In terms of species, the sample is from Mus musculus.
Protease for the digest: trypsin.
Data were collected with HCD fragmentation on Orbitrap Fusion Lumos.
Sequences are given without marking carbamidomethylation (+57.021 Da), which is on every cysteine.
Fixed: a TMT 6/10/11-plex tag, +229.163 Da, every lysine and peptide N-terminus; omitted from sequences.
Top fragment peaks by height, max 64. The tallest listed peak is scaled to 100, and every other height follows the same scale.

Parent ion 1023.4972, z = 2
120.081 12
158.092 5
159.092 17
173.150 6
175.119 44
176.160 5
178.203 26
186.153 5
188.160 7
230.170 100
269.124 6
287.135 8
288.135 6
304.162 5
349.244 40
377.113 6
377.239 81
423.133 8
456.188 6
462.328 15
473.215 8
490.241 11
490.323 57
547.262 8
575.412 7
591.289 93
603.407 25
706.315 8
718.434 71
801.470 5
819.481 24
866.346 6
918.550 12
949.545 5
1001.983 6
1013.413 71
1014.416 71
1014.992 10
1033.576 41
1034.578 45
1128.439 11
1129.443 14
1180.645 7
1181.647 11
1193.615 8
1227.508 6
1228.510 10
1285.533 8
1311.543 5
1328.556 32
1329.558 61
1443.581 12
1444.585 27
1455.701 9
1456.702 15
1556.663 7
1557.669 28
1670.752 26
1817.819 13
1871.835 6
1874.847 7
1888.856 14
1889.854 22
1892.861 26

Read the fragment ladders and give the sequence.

From precursor m/z 1023.4972 and charge 2+, the neutral mass comes to 2044.980 Da.

Starting from water plus a proton (19.018), the y series reads from the C-terminus:
y1 175.119: +156.101 = R
y2 304.162: +129.043 = E
y3 490.241: +186.079 = W
y4 591.289: +101.048 = T
y5 706.315: +115.026 = D
y6 866.346: +160.031 = C(+57.02)
y7 1013.413: +147.067 = F
y8 1128.439: +115.026 = D
y9 1227.508: +99.069 = V
y10 1328.556: +101.048 = T
y11 1443.581: +115.025 = D
y12 1556.663: +113.082 = L/I
Mass difference, last y ion to MH+: 489.32 = possibly F + L/I, after taking off the terminal +229.16 (order not shown)

b ions, from the N-terminus, starting at a proton (1.007):
b1 377.239: +376.232 = F with the terminal +229.16
b2 490.323: +113.084 = L/I
b3 603.407: +113.084 = L/I
b4 718.434: +115.027 = D
b5 819.481: +101.047 = T
b6 918.550: +99.069 = V
b7 1033.576: +115.026 = D
b8 1180.645: +147.069 = F
b10 1455.701: +275.056 = possibly C(+57.02) + D (order not shown)

The match is FLLDTVDFCDTWER (calculated mass 2044.977 Da). Telling L from I takes more than these masses.

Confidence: very high, 99%
Interpreted peaks: 230.17 -> whole tag, 591.29 -> y4, 377.24 -> b1, 1014.42 -> y7 iso1, 718.43 -> b4, 1013.41 -> y7, 490.32 -> b2, 1034.58 -> b7 iso1, 175.12 -> y1, 1033.58 -> b7, 349.24 -> a1, 1328.56 -> y10, 603.41 -> b3, 819.48 -> b5, 159.09 -> W immonium, 1456.70 -> b10 iso1, 462.33 -> a2, 1129.44 -> y8 iso1, 918.55 -> b6, 120.08 -> F immonium, 1443.58 -> y11, 490.24 -> y3, 1128.44 -> y8, 1014.99 -> prec-NH3++, 1455.70 -> b10, 287.14 -> y2-NH3, 706.32 -> y5, 473.22 -> y3-NH3, 423.13 -> int DFC, 575.41 -> a3, 1556.66 -> y12, 1180.65 -> b8, 1227.51 -> y9, 377.11 -> int CDT, 288.14 -> int TW, 866.35 -> y6, 304.16 -> y2, 801.47 -> b5-H2O, 158.09 -> y1-NH3